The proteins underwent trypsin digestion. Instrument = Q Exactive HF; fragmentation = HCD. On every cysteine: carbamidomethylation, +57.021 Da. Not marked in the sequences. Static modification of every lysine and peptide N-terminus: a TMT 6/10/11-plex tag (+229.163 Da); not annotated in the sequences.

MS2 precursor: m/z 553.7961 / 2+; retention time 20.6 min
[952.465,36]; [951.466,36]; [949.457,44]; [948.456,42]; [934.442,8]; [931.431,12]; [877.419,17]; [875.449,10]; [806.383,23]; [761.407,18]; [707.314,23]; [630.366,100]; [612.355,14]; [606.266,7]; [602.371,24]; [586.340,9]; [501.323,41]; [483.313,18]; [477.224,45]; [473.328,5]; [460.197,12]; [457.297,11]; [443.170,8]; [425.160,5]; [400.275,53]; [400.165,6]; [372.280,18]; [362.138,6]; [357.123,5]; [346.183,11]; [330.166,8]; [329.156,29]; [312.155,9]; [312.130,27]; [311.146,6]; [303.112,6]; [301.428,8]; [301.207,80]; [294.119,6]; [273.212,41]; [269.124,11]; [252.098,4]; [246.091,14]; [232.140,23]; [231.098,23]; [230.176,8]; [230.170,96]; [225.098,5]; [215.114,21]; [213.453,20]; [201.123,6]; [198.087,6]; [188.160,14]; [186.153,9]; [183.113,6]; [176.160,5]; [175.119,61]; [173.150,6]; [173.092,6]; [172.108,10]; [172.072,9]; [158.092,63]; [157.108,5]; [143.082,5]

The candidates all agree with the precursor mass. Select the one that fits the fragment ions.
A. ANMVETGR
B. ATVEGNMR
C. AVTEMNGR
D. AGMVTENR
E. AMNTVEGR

It is C, AVTEMNGR. Matched fragment ions of the b and y series: 5 for A, 7 for B, 13 for C, 3 for D and 5 for E.

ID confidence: 99%
Marked peaks: y1 (175.119), y2 (232.140), y3 (346.183), y4 (477.224), y5 (606.266), y6 (707.314), y7 (806.383), b1 (301.207), b2 (400.275), b3 (501.323), b4 (630.366), b5 (761.407), b6 (875.449), y1-H2O (157.108), y1-NH3 (158.092), y2-NH3 (215.114), y3-NH3 (329.156), y4-NH3 (460.197), b3-H2O (483.313), b4-H2O (612.355), a1 (273.212), a2 (372.280), a3 (473.328), a4 (602.371), internal NG (172.072), internal VT-H2O (183.113), internal VT (201.123), internal TE (231.098), internal MN (246.091), internal MNG (303.112), internal VTE-H2O (312.155), internal VTE (330.166), internal TEM (362.138), intact tag (230.170)